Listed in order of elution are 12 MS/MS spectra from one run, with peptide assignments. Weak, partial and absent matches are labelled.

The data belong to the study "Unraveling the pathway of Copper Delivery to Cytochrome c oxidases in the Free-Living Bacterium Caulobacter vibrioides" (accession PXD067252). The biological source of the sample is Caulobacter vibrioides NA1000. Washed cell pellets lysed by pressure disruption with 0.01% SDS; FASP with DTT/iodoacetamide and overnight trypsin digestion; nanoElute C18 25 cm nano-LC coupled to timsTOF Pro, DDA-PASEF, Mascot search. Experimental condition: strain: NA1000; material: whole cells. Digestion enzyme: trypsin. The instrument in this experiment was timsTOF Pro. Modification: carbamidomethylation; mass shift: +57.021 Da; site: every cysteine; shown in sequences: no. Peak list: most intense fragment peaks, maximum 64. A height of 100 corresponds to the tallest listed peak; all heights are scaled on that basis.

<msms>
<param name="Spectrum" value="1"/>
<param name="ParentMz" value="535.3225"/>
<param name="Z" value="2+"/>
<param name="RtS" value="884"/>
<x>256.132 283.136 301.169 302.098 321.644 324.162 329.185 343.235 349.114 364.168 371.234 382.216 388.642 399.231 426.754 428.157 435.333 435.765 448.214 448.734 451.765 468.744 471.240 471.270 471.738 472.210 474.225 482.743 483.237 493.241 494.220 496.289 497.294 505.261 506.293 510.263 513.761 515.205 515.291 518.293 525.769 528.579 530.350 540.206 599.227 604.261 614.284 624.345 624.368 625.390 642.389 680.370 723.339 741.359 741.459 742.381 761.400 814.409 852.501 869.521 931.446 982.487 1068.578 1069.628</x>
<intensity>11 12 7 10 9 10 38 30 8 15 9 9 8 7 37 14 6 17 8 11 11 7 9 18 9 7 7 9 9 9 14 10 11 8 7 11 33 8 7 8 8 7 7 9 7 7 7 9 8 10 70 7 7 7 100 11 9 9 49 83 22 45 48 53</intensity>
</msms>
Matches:
1) TVQVNGKPVK - probable, 90%
Elemental formula: C47H84N14O14
Matched intensity: 38%
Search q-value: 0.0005
Measured neutral mass: 1068.630 Da
Labelled peaks: 329.185: b3, 343.235: y3, 371.234: y7²⁺, 426.754: y8-NH3²⁺, 642.389: y6, 741.459: y7, 852.501: y8-NH3, 869.521: y8

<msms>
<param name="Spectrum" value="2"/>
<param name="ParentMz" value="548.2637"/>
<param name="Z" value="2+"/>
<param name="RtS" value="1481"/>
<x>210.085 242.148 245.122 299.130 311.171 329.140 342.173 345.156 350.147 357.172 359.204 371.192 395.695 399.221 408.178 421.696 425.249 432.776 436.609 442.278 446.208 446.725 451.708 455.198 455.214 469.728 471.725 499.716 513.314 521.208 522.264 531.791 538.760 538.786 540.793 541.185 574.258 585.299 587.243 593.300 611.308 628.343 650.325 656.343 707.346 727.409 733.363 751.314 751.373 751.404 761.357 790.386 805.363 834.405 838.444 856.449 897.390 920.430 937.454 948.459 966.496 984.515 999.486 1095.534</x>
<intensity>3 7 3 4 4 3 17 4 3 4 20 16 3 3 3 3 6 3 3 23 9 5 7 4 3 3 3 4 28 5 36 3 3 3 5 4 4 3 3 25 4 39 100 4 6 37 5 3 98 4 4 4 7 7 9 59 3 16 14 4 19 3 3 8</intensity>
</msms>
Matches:
1) SAWTGAYPSR - confident, 99%
Elemental formula: C49H70N14O15
Matched intensity: 47%
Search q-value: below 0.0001
Measured neutral mass: 1094.513 Da
Labelled peaks: 245.122: y2-NH3, 342.173: y3-NH3, 345.156: b3, 359.204: y3, 446.208: b4, 522.264: y4, 574.258: b6, 593.300: y5, 650.325: y6, 733.363: y7-H2O, 751.373: y7, 920.430: y8-NH3, 937.454: y8

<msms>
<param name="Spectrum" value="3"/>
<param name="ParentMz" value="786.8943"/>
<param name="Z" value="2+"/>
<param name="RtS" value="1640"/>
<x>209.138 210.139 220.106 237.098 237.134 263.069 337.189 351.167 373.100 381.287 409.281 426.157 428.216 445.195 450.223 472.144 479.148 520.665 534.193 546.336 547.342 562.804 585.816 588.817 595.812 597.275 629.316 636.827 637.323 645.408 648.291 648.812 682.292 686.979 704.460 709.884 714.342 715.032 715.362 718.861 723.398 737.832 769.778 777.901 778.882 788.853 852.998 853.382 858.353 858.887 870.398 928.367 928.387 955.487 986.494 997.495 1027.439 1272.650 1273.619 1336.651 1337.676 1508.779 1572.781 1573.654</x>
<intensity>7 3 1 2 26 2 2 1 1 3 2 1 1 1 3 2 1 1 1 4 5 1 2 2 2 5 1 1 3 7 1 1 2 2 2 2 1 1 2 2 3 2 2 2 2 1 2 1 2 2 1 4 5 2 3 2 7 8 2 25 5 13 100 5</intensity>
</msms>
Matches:
1) HVPVLVSEDM(+15.99)VGM(+15.99)K - probable, 90%
Elemental formula: C67H113N17O22S2
Matched intensity: 62%
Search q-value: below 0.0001
Measured neutral mass: 1571.774 Da
Labelled peaks: 209.138: a2, 237.134: b2, 351.167: y3, 409.281: int VPVL, 546.336: b5, 597.275: y5, 645.408: b6, 777.901: parent-H2O²⁺, 928.367: y8, 1027.439: y9, 1272.650: y12-CH4SO, 1336.651: y12, 1572.781: parent

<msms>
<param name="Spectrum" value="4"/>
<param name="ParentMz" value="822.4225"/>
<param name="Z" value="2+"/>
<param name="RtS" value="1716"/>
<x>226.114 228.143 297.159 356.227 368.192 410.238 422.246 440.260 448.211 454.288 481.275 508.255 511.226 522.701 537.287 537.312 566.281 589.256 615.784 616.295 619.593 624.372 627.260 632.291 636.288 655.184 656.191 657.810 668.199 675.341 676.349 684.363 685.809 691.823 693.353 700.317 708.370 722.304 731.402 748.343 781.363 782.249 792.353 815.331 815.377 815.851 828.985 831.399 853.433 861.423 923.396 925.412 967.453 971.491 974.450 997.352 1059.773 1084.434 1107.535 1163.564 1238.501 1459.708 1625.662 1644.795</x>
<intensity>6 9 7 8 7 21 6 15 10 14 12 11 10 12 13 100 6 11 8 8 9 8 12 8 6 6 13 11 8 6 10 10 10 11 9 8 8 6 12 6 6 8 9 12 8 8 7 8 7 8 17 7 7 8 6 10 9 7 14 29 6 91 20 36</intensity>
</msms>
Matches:
1) ALPAGAPVDAEDPPPAR - probable, 90%
Elemental formula: C72H114N20O24
Matched intensity: 38%
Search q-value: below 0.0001
Measured neutral mass: 1642.830 Da
Labelled peaks: 228.143: y2-H2O, 410.238: b5, 422.246: y4-H2O, 440.260: y4, 481.275: b6, 537.312: y5, 627.260: int PVDAED, 967.453: y9, 1107.535: b12, 1163.564: y11, 1459.708: y15

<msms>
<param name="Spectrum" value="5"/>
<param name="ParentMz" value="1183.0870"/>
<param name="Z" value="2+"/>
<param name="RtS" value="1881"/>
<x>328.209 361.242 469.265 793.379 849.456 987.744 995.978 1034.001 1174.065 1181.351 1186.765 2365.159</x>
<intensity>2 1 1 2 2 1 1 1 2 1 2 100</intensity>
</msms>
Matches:
1) AGGLGIIETSSGETENCKAEITK - possible, 60%
Measured neutral mass: 2364.159 Da
Labelled peaks: 361.242: y3, 849.456: y7, 1034.001: y19²⁺, 1174.065: parent-H2O²⁺, 2365.159: parent

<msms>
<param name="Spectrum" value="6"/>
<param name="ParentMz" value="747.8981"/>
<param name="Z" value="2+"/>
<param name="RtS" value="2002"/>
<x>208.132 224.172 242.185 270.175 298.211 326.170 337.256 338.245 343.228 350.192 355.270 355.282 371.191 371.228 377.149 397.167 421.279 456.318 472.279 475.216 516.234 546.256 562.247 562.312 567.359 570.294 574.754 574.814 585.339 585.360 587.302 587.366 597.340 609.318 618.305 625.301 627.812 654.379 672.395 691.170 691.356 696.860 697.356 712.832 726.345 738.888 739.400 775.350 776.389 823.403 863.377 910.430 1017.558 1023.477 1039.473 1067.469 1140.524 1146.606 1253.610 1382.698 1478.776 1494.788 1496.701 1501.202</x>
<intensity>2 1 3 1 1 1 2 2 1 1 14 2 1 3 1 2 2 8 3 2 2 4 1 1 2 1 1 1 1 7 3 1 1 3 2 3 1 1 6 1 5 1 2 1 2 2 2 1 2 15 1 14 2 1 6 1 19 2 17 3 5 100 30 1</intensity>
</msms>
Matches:
1) LKLTESPTFEAMK - confident, 99%
Elemental formula: C67H111N15O21S
Matched intensity: 73%
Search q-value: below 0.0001
Measured neutral mass: 1493.782 Da
Labelled peaks: 224.172: b2-H2O, 242.185: b2, 337.256: b3-H2O, 338.245: b3-NH3, 355.270: b3, 456.318: b4, 472.279: int KLTE, 475.216: int PTFE, 546.256: int PTFEA, 562.247: y10-NH3²⁺, 585.360: b5, 609.318: b11²⁺, 618.305: y11-H2O²⁺, 625.301: y5, 654.379: b6-H2O, 672.395: b6, 691.356: y12²⁺, 726.345: y6, 738.888: parent-H2O²⁺, 823.403: y7, 910.430: y8, 1017.558: b9, 1039.473: y9, 1140.524: y10, 1146.606: b10, 1253.610: y11, 1494.788: parent

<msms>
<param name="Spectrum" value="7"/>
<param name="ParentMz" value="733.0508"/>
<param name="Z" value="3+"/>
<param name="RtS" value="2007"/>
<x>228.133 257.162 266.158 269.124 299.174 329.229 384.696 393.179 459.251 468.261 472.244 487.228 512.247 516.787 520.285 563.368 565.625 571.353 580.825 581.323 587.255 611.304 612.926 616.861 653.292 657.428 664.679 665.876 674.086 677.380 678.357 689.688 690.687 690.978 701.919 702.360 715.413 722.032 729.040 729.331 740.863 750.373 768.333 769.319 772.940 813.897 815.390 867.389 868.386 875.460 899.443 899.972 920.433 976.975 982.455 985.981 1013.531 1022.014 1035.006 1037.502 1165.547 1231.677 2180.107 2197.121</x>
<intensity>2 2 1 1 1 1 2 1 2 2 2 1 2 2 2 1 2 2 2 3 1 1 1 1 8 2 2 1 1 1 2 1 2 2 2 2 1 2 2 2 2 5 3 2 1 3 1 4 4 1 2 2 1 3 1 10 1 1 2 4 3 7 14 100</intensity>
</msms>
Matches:
1) KVETLQPHVQAVVDSDFER - probable, 90%
Elemental formula: C96H153N27O32
Matched intensity: 60%
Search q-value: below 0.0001
Measured neutral mass: 2196.131 Da
Labelled peaks: 516.787: b9²⁺, 571.353: b5, 580.825: b10²⁺, 653.292: y5, 665.876: b12²⁺, 715.413: b13²⁺, 740.863: y13-H2O²⁺, 772.940: b14²⁺, 813.897: y14²⁺, 867.389: y7, 868.386: y7 13C, 976.975: y17-NH3²⁺, 1035.006: y18²⁺, 1037.502: y9, 1165.547: y10, 1231.677: b11, 2197.121: parent

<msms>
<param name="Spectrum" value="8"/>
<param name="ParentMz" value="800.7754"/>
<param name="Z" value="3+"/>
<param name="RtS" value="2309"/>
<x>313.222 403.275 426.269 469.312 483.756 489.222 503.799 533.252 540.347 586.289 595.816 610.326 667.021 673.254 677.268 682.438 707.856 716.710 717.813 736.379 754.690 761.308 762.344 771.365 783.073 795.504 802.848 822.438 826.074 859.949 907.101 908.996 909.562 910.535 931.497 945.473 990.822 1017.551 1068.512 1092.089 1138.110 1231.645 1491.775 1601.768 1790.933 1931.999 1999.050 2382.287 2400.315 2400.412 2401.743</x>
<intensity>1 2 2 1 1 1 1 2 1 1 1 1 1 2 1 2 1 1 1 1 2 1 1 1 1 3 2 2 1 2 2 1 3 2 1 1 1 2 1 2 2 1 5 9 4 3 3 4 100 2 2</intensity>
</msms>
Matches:
1) KGAIVAAALNPYQDKETLDALAK - probable, 90%
Elemental formula: C107H178N28O34
Matched intensity: 66%
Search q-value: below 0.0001
Measured neutral mass: 2399.304 Da
Labelled peaks: 313.222: y3-H2O, 469.312: b5, 503.799: b11²⁺, 540.347: b6, 682.438: b8, 795.504: b9, 859.949: y15²⁺, 909.562: b10, 1092.089: b21²⁺, 1231.645: y11, 1491.775: y13, 1931.999: y18, 1999.050: b19, 2400.315: parent

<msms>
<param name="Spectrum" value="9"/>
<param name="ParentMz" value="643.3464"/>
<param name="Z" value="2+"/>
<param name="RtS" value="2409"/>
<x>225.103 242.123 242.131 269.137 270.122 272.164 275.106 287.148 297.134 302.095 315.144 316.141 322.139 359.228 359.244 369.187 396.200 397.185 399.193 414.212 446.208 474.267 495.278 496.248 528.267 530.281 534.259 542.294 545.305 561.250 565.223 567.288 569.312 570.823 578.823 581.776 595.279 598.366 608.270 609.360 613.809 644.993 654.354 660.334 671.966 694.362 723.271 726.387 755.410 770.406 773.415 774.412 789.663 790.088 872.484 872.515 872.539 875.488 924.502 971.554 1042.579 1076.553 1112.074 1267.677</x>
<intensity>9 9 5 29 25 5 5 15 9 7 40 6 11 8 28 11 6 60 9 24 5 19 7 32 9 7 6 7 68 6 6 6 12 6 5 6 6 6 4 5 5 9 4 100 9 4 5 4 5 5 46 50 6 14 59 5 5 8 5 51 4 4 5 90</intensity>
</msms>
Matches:
1) QWVVLDADLAR - confident, 99%
Elemental formula: C58H92N16O17
Matched intensity: 50%
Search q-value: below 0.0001
Measured neutral mass: 1284.678 Da
Labelled peaks: 287.148: a2, 297.134: b2-H2O, 315.144: b2, 359.244: y3, 396.200: b3-H2O, 397.185: b3-NH3, 414.212: b3, 474.267: y4, 545.305: y5, 660.334: y6, 755.410: y7-H2O, 773.415: y7, 872.484: y8, 971.554: y9

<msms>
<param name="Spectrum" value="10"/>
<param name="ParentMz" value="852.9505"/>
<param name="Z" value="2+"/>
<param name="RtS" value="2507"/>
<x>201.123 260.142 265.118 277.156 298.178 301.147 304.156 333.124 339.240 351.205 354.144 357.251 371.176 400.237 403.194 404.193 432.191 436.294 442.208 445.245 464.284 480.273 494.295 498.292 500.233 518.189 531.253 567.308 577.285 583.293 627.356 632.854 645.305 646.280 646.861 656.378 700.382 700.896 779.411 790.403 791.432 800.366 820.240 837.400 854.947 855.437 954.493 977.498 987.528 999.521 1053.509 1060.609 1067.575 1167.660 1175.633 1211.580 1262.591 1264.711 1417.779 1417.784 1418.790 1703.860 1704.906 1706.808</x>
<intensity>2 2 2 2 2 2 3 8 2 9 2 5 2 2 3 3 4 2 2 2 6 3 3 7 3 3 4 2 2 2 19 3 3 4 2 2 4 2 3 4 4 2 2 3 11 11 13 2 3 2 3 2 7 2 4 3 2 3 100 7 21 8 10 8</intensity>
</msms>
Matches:
1) TWPGPVIYYPSSPLK - probable, 90%
Elemental formula: C84H121N17O21
Matched intensity: 50%
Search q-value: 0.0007
Measured neutral mass: 1703.886 Da
Labelled peaks: 260.142: a2, 298.178: int SPL, 339.240: y3-H2O, 351.205: int PGPV, 357.251: y3, 442.208: b4, 464.284: int PGPVI, 700.382: y13-H2O²⁺, 791.432: y7, 954.493: y8, 1067.575: y9, 1417.779: y13, 1418.790: y13 13C, 1704.906: parent

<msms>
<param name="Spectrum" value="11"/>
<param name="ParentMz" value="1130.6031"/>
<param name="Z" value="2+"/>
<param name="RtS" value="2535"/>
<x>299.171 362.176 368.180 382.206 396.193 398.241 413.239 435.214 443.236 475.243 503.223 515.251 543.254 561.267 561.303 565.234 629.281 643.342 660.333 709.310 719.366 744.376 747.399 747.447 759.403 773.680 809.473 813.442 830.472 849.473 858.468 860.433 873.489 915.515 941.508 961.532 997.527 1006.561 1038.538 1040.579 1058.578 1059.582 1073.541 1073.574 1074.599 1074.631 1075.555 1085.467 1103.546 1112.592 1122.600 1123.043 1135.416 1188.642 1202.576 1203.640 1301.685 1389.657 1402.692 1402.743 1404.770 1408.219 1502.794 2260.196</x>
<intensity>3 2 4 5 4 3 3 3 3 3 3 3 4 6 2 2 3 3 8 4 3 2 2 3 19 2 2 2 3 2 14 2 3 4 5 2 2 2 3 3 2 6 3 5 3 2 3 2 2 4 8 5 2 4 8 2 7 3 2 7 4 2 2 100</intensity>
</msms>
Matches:
1) LGQFDVVVTVEGSGLSGQAGAIR - probable, 90%
Elemental formula: C98H162N28O33
Matched intensity: 55%
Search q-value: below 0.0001
Measured neutral mass: 2259.192 Da
Labelled peaks: 299.171: b3, 413.239: int DVVV, 543.254: b5-H2O, 561.267: b5, 660.333: b6, 759.403: b7, 830.472: a8, 858.468: b8, 941.508: b9-H2O, 1040.579: b10-H2O, 1058.578: b10, 1073.574: y12, 1301.685: y14, 1402.743: y15, 2260.196: parent

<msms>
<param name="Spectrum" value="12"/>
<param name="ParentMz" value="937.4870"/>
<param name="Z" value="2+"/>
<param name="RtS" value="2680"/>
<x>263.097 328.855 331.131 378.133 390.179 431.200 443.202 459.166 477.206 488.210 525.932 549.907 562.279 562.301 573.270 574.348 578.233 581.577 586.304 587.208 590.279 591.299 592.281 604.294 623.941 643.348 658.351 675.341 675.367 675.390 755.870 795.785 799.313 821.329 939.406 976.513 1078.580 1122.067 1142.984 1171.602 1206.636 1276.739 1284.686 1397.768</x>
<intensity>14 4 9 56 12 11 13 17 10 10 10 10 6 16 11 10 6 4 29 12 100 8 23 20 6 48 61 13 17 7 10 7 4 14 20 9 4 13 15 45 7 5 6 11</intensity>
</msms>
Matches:
1) FDDVLIPVEWVEEKR - probable, 90%
Elemental formula: C87H132N20O26
Matched intensity: 28%
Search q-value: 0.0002
Measured neutral mass: 1872.959 Da
Labelled peaks: 263.097: b2, 586.304: y9²⁺, 590.279: b5, 1171.602: y9, 1284.686: y10, 1397.768: y11